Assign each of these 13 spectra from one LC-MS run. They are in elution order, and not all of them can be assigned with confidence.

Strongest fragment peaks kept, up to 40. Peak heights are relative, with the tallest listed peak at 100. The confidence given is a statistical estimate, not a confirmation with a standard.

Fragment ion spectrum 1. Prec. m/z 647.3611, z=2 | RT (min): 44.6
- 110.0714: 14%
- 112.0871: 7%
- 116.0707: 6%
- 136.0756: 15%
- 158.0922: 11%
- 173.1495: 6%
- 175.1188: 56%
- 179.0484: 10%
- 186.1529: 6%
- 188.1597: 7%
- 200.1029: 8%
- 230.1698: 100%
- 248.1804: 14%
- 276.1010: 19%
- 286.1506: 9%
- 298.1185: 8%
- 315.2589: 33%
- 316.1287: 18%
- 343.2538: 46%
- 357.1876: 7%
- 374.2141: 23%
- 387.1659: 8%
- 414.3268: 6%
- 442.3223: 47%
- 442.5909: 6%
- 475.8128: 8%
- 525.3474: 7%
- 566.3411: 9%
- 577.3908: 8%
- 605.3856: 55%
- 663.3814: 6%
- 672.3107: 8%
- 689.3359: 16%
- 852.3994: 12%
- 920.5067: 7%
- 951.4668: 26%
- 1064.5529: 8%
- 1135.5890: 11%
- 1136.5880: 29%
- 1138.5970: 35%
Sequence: [TMT6plex]-LGASNTPFTR with an M+1 precursor
Estimated probability: 45%
Observed mass: 1292.708 Da (M+1 peak)
Fragment annotation:
- intact tag, 230.1698
- y1, 175.1188
- b1, 343.2538
- a1, 315.2589
- y1-17, 158.0922
- imm. R-17, 112.0871

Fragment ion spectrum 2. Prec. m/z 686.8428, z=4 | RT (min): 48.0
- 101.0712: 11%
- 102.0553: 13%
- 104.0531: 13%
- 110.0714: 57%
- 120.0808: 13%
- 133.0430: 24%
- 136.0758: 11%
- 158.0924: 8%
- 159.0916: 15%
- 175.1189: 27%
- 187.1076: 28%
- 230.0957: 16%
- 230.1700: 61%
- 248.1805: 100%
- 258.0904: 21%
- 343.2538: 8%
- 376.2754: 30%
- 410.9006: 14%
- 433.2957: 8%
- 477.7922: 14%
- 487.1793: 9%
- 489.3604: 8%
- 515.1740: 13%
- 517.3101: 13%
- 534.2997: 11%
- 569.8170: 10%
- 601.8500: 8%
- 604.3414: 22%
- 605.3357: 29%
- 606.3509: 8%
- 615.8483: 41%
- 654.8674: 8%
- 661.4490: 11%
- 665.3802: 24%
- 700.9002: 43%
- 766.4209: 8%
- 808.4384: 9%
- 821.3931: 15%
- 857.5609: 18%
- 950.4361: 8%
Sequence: [TMT6plex]-TK[TMT6plex]HEFEVAMTC[Carbamidomethyl]EGC[Carbamidomethyl]SGAITR with an M+2 precursor
Estimated probability: 99%
Observed mass: 2743.342 Da (M+2 peak)
Fragment annotation:
- intact tag, 230.1700
- imm. H, 110.0714
- b8^2, 700.9002
- b6^2, 615.8483
- y1, 175.1189
- b7^2, 665.3802
- imm. C(cam), 133.0430
- y6, 604.3414
- y8, 821.3931
- b4^2, 477.7922
- b6^3, 410.9006
- imm. E, 102.0553
- imm. M, 104.0531
- y5, 517.3101
- imm. F, 120.0808
- b10-17^2, 808.4384
- b9^2, 766.4209
- y1-17, 158.0924
- y9, 950.4361

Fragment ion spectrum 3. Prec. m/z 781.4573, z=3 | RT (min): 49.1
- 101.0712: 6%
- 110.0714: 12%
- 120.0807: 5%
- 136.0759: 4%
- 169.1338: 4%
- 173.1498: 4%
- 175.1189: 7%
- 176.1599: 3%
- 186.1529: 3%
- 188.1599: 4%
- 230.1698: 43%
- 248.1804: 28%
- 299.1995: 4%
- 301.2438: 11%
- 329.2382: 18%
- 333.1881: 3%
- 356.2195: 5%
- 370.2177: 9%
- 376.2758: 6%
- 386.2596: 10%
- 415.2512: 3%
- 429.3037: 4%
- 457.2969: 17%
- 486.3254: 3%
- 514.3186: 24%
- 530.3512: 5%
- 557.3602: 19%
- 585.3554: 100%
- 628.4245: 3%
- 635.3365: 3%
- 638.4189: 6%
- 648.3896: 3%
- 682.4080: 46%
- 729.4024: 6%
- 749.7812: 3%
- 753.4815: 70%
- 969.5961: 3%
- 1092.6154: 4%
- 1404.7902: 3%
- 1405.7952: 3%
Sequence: [TMT6plex]-GEPGTTGK[TMT6plex]RGPTGRPGK[TMT6plex] with an M+2 precursor
Estimated probability: 35%
Other candidates: [TMT6plex]-GGYQQQVQLNPVIRPGK[TMT6plex] with an M+2 precursor 20%; [TMT6plex]-VGQAIMHGK[TMT6plex]DLEVEK[TMT6plex] with an M+1 precursor 10%
Observed mass: 2341.350 Da (M+2 peak)
Fragment annotation, taking the likeliest candidate:
- intact tag, 230.1698
- y1, 376.2758
- y3, 530.3512

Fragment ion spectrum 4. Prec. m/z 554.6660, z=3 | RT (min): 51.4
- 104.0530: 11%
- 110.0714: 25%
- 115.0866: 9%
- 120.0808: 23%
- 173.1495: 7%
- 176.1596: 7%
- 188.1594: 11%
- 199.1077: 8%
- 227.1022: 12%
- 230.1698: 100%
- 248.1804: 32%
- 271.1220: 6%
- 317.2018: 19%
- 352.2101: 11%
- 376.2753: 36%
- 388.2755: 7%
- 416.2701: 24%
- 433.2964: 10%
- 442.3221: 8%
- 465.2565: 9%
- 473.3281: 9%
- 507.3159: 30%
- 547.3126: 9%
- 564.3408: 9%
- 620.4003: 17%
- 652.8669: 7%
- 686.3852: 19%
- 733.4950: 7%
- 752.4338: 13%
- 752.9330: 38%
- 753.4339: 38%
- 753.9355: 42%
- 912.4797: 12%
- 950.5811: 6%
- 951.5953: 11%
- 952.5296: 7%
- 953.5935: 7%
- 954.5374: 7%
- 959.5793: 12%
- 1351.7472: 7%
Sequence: [TMT6plex]-SVMRPELIMK[TMT6plex]
Estimated probability: 99%
Mass error: -0.7 ppm | Observed mass: 1660.976 Da | Termini: one end was not made by the enzyme
Fragment annotation:
- intact tag, 230.1698
- y1, 376.2753
- y2, 507.3159
- b2, 416.2701
- b4-17, 686.3852
- b1, 317.2018
- y3, 620.4003
- y6, 959.5793
- b6-17, 912.4797
- b4^2, 352.2101
- imm. M, 104.0530
- b3, 547.3126
- b6^2, 465.2565
- a2, 388.2755

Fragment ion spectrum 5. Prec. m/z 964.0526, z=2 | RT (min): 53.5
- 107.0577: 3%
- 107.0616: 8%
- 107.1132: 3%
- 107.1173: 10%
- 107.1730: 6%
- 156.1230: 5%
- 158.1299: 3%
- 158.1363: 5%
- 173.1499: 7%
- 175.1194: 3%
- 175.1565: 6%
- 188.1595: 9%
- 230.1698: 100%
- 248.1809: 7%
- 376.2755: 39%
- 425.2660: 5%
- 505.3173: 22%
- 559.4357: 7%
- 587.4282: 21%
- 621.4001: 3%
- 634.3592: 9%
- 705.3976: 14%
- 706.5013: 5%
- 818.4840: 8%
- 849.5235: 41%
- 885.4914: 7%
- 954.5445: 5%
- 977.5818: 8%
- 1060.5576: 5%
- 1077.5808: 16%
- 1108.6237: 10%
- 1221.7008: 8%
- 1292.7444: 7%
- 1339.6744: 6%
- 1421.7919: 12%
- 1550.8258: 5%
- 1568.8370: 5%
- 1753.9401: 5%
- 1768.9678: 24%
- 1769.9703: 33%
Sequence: [TMT6plex]-K[TMT6plex]FDQMLAEEK[TMT6plex] with an M+1 precursor
Estimated probability: 99%
Observed mass: 1926.091 Da (M+1 peak)
Fragment annotation:
- intact tag, 230.1698
- b3, 849.5235
- y1, 376.2755
- y2, 505.3173
- b1, 587.4282
- y7, 1077.5808
- y4, 705.3976
- b8, 1421.7919
- b5, 1108.6237
- y3, 634.3592
- b6, 1221.7008
- b4, 977.5818
- y5, 818.4840
- b7, 1292.7444
- a1, 559.4357
- y9, 1339.6744
- p-18^2, 954.5445
- b9, 1550.8258
- y7-17, 1060.5576
- a2, 706.5013

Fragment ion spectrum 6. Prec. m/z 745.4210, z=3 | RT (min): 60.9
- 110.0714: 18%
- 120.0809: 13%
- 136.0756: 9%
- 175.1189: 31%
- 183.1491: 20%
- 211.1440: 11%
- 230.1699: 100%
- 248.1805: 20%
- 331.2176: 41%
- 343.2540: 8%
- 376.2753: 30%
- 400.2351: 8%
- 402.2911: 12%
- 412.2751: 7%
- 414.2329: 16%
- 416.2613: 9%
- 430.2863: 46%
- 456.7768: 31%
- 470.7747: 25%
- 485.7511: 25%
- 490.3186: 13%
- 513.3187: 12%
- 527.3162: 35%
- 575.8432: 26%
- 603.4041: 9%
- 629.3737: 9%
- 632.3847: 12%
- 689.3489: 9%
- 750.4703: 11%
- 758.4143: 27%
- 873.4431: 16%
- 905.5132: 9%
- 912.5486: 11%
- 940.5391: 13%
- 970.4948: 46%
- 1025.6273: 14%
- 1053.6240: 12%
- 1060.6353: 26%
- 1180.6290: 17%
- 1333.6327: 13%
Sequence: [TMT6plex]-NREPTIIPIPN[Deamidated]ENVAIGR with an M+1 precursor
Estimated probability: 90%
Observed mass: 2233.241 Da (M+1 peak)
Fragment annotation:
- intact tag, 230.1699
- y9, 970.4948
- b7^2, 527.3162
- y1, 175.1189
- y7, 758.4143
- b8^2, 575.8432
- b6^2, 470.7747
- y9^2, 485.7511
- y11, 1180.6290
- b5^2, 414.2329
- y8, 873.4431
- a7, 1025.6273
- b6, 940.5391
- b7, 1053.6240
- b9^2, 632.3847
- a6, 912.5486
- y4, 416.2613
- y6, 629.3737

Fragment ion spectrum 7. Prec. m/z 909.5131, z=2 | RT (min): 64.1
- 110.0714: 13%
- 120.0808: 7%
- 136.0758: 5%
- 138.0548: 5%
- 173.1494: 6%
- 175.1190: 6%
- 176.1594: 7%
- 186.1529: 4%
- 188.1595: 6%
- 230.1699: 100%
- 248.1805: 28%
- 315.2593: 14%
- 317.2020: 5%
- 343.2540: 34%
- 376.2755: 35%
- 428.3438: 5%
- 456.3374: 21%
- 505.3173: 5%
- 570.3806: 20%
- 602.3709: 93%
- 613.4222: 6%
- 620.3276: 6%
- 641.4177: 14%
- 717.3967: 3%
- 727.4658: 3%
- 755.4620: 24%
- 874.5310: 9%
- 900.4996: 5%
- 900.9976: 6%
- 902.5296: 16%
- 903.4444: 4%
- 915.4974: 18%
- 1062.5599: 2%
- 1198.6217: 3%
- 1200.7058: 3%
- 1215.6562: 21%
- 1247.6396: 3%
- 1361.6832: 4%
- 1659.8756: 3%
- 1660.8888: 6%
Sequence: [TMT6plex]-LINANFPTDPEK[TMT6plex] with an M+1 precursor
Estimated probability: 99%
Observed mass: 1817.012 Da (M+1 peak)
Fragment annotation:
- intact tag, 230.1699
- y3, 602.3709
- y1, 376.2755
- b1, 343.2540
- b5, 755.4620
- b2, 456.3374
- b9, 1215.6562
- b3, 570.3806
- y6, 915.4974
- b6, 902.5296
- a1, 315.2593
- b4, 641.4177
- a6, 874.5310
- imm. F, 120.0808
- a4, 613.4222
- p-17^2 iso1, 900.9976
- y2, 505.3173
- p-17^2, 900.4996
- a2, 428.3438
- y10, 1361.6832
- y9, 1247.6396
- y4, 717.3967
- b9-17, 1198.6217
- a5, 727.4658
- y7, 1062.5599

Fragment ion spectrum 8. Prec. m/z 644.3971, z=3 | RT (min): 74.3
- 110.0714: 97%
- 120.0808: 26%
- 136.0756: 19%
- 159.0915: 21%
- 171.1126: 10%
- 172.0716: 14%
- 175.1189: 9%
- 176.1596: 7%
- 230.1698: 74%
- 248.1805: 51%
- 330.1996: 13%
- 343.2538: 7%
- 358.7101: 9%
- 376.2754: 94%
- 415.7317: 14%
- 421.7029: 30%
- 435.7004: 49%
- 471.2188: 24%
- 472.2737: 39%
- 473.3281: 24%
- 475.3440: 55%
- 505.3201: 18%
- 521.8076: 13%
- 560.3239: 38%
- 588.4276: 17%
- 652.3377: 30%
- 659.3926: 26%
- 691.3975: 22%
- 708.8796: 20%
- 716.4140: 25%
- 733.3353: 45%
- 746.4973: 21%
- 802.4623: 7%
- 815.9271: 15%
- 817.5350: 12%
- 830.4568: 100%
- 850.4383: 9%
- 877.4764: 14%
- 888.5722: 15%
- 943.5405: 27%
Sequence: [TMT6plex]-TTGAVGNIVAATGLVK[TMT6plex] with an M+1 precursor
Estimated probability: 99%
Observed mass: 1930.169 Da (M+1 peak)
Fragment annotation:
- b7, 830.4568
- y1, 376.2754
- intact tag, 230.1698
- y2, 475.3440
- b4, 560.3239
- b8, 943.5405
- b5, 659.3926
- b6, 716.4140
- y5, 746.4973
- y3, 588.4276
- y7, 888.5722
- y6, 817.5350
- a7, 802.4623

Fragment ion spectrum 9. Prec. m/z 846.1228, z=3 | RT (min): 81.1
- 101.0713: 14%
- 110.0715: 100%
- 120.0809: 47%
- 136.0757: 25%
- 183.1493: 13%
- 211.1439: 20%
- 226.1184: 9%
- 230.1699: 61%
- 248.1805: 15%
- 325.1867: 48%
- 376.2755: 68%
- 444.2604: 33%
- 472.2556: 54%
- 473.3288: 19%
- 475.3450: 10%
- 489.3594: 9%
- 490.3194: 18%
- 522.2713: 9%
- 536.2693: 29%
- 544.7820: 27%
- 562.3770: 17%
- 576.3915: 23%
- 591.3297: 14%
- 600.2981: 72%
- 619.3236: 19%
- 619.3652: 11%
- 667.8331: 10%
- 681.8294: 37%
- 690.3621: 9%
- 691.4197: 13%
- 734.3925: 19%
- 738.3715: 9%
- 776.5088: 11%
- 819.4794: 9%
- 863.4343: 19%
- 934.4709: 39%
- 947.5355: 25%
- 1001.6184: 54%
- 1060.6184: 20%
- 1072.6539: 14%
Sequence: [TMT6plex]-ELFDEAHQYILGAQESVK[TMT6plex] with an M+1 precursor
Estimated probability: 99%
Observed mass: 2535.347 Da (M+1 peak)
Fragment annotation:
- imm. H, 110.0715
- b8^2, 600.2981
- y1, 376.2755
- intact tag, 230.1699
- imm. F, 120.0809
- b6, 934.4709
- b9^2, 681.8294
- b7^2, 536.2693
- imm. Y, 136.0757
- y7, 947.5355
- y8, 1060.6184
- b4, 734.3925
- b5, 863.4343
- y3, 562.3770
- imm. Q, 101.0713
- y4, 691.4197
- b3, 619.3652
- y2, 475.3450
- b10^2, 738.3715
- y5, 819.4794

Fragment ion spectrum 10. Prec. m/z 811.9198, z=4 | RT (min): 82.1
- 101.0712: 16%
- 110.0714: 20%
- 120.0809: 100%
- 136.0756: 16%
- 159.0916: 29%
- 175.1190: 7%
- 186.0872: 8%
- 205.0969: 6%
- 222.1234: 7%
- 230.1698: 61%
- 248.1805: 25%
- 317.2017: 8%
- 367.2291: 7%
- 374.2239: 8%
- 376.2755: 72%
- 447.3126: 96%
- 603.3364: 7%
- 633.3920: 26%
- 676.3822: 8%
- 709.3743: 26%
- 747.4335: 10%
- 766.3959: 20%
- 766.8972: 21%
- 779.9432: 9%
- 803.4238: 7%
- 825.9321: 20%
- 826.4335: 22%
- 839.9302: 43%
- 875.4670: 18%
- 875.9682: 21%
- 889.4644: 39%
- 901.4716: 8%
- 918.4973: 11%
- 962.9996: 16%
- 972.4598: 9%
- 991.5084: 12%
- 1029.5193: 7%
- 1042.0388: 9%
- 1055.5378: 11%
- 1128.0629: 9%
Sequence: [TMT6plex]-SGPFGQVFRPDNFVFGEEHGRDLLHR with an M+2 precursor
Estimated probability: 90%
Observed mass: 3243.650 Da (M+2 peak)
Fragment annotation:
- imm. F, 120.0809
- intact tag, 230.1698
- b13^2, 839.9302
- b14^2, 889.4644
- b11^2, 709.3743
- b12^2 iso1, 766.8972
- imm. H, 110.0714
- b12^2, 766.3959
- imm. Q, 101.0712
- b15^2, 962.9996
- b16^2, 991.5084
- b2, 374.2239
- b1, 317.2017
- y1, 175.1190
- b6, 803.4238
- b9^2, 603.3364

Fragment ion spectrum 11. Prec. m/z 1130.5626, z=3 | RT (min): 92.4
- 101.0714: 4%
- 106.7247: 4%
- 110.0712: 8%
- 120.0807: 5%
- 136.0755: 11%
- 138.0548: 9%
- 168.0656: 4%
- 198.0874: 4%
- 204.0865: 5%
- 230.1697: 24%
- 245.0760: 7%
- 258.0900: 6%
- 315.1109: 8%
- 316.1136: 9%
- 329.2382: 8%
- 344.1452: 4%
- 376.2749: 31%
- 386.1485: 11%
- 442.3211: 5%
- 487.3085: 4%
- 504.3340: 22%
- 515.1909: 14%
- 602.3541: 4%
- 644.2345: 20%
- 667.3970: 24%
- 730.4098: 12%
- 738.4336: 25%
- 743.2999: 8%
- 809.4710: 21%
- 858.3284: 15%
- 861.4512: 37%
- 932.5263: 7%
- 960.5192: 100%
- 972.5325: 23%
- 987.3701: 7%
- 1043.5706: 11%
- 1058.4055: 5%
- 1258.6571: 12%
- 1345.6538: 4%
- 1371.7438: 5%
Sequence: [TMT6plex]-VLC[Carbamidomethyl]QMVPC[Carbamidomethyl]GAEEVDEAIQSAYAAYQK[TMT6plex] with an M+1 precursor
Estimated probability: 99%
Observed mass: 3388.666 Da (M+1 peak)
Fragment annotation:
- b6, 960.5192
- b5, 861.4512
- y1, 376.2749
- y4, 738.4336
- y3, 667.3970
- intact tag, 230.1697
- y6, 972.5325
- y2, 504.3340
- y5, 809.4710
- internal PC[Carbamidomethyl]GAEE, 644.2345
- internal PC[Carbamidomethyl]GAE, 515.1909
- y9, 1258.6571
- b4, 730.4098
- y7, 1043.5706
- internal PC[Carbamidomethyl]GA, 386.1485
- imm. Y, 136.0755
- internal DEA, 316.1136
- internal PC[Carbamidomethyl]G, 315.1109
- b1, 329.2382
- internal DE, 245.0760
- a6, 932.5263
- internal PC[Carbamidomethyl], 258.0900
- b2, 442.3211
- y10, 1371.7438
- imm. Q, 101.0714
- b10, 1345.6538
- internal EVD, 344.1452
- b3, 602.3541
- y2-17, 487.3085

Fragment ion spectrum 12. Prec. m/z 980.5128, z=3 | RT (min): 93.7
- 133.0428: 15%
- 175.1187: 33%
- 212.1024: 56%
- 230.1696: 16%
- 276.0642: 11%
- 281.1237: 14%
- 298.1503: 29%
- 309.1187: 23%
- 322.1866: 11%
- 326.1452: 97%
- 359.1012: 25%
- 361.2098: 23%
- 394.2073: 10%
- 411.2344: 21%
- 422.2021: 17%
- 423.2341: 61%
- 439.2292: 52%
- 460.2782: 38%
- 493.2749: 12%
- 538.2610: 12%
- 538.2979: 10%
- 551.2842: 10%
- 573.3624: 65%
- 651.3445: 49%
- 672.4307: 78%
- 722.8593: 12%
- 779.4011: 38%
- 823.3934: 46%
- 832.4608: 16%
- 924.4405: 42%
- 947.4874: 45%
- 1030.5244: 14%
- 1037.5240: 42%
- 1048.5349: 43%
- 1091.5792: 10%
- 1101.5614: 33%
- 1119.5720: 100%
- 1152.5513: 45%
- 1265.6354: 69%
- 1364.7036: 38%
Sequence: [TMT6plex]-MVLVC[Carbamidomethyl]DTAP[Oxidation]NNLVLDLTGDLDTFR with an M+2 precursor
Estimated probability: 90%
Observed mass: 2938.517 Da (M+2 peak)
Fragment annotation:
- b8, 1119.5720
- b4, 672.4307
- y11, 1265.6354
- b3, 573.3624
- y3, 423.2341
- y5, 651.3445
- y7, 823.3934
- y10, 1152.5513
- b6, 947.4874
- b7, 1048.5349
- y9, 1037.5240
- y8, 924.4405
- b2, 460.2782
- y12, 1364.7036
- y1, 175.1187
- b8-18, 1101.5614
- b1, 361.2098
- b5, 832.4608
- intact tag, 230.1696
- imm. C(cam), 133.0428
- b7-18, 1030.5244
- y4, 538.2610
- y2, 322.1866
- internal C[Carbamidomethyl]D, 276.0642
- a8, 1091.5792

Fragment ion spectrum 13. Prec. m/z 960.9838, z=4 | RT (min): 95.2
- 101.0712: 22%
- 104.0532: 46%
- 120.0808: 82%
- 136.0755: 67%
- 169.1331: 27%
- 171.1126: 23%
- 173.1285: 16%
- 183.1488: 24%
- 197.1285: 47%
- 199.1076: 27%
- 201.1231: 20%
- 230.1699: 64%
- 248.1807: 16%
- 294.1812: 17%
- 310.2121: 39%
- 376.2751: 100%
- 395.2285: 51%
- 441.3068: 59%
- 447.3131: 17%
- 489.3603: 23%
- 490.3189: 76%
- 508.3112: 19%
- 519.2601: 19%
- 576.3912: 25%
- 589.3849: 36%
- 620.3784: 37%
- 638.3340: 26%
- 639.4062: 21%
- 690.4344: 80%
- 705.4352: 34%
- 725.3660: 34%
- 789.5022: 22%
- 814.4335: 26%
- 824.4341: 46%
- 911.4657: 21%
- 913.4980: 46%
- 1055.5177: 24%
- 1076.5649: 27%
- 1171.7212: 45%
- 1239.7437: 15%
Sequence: [TMT6plex]-SSAYSVSSGMGGSGGMGFGFGGGLGGQTPITAVTVNK[TMT6plex] with an M+2 precursor
Estimated probability: 85%
Observed mass: 3839.906 Da (M+2 peak)
Fragment annotation:
- y1, 376.2751
- imm. F, 120.0808
- y4, 690.4344
- y2, 490.3189
- imm. Y, 136.0755
- intact tag, 230.1699
- imm. M, 104.0532
- b6, 824.4341
- y9, 1171.7212
- y3, 589.3849
- b5, 725.3660
- internal TP, 199.1076
- b4, 638.3340
- b9, 1055.5177
- internal GL, 171.1126
- imm. Q, 101.0712
- y5, 789.5022
- b7, 911.4657
- internal VT, 201.1231
- internal VT-28, 173.1285

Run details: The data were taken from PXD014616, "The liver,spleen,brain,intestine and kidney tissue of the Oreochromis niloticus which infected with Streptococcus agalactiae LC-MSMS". The sample analysed here came from Oreochromis niloticus niloticus. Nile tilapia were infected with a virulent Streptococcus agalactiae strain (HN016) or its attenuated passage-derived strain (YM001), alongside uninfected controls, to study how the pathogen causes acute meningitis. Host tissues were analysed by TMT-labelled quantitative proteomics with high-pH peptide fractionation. The sample: fraction: 10. Protein cleavage by trypsin. The mass spectrometer used was Q Exactive, with HCD as the fragmentation method.